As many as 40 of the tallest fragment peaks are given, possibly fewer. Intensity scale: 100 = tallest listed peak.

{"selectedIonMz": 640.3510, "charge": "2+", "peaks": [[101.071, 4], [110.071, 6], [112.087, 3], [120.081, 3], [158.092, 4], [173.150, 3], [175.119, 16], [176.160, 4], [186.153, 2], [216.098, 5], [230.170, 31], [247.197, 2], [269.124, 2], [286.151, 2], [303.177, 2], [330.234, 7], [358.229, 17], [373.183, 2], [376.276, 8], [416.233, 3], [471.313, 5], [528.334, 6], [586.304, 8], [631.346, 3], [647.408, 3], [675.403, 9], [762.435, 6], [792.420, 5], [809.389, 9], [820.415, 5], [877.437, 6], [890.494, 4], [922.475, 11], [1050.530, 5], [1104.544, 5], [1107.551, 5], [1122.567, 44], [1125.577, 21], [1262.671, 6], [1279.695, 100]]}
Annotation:
175.119  y1+ +R
303.177  y2+ +Q
809.389  y7+
922.475  y8+ +L
358.229  b1+ +[TMT6plex]-Q
471.313  b2+ +L
528.334  b3+ +G
675.403  b4+ +F
762.435  b5+ +S
890.494  b6+ +Q
158.092  y1-NH3+
286.151  y2-NH3+
373.183  y3-NH3+
330.234  a1+
647.408  a4+
631.346  prec-H2O++
1279.695  prec+
101.071  immonium Q
112.087  immonium R-NH3
120.081  immonium F
230.170  intact tag
Proposed peptides:
#1 [TMT6plex]-QLGFSQSQR [99%]
Mods: a TMT 6/10/11-plex tag on the N-terminus
Error: -0.7 ppm
Protein match: Filaggrin (FLG, P20930)
Measured neutral mass: 1278.687 Da
Residues whose order the peaks leave open: none

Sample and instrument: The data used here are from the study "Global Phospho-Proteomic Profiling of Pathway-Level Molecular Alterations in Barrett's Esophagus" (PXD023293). The sample originates from Homo sapiens. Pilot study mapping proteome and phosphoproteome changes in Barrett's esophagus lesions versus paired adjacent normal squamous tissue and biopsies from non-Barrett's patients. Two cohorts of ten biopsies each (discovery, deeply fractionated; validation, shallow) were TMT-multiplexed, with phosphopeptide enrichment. Conditions of this sample: material: esophageal biopsy; multiplexed: Barrett's esophagus, paired adjacent normal and non-Barrett's control biopsies. The peptides result from digestion with trypsin. Mass spectrometer: Q Exactive HF-X. These are deconvoluted peaks, so an ion of higher charge, the precursor included, can appear at its 1+ m/z.